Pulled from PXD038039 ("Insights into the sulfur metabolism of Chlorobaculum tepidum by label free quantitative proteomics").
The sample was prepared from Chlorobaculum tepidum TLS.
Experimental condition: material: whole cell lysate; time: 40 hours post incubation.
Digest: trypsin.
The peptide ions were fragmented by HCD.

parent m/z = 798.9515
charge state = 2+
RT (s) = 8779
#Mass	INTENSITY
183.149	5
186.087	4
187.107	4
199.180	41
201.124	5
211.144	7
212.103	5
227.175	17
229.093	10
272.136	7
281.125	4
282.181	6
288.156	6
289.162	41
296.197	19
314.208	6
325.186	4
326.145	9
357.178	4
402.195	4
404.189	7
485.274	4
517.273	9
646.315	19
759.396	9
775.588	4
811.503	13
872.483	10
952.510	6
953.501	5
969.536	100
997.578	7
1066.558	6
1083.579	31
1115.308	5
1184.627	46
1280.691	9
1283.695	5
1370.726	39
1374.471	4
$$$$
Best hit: LISVTNPLIEIDNR 99%
Calculated monoisotopic mass: 1595.8883 Da
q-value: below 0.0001
Protein: FAD-dependent thymidylate synthase (thyX, Q8KC72)
Organism: Chlorobaculum tepidum
Neutral mass: 1595.888 Da
Order taken from the database: N13-R14
Interpreted peaks: {"internal PL-CO": 183.149, "internal SV": 187.107, "a2": 199.180, "internal IS": 201.124, "internal PL": 211.144, "internal NP": 212.103, "b2": 227.175, "y2-NH3": 272.136, "internal SVT": 288.156, "y2": 289.162, "b3-H2O": 296.197, "b3": 314.208, "internal NPL": 325.186, "internal SVTN": 402.195, "y3": 404.189, "y8^2+": 485.274, "y4": 517.273, "y5": 646.315, "y6": 759.396, "y7": 872.483, "y8-NH3": 952.510, "y8": 969.536, "y9-NH3": 1066.558, "y9": 1083.579, "y10": 1184.627, "y11": 1283.695, "y12": 1370.726}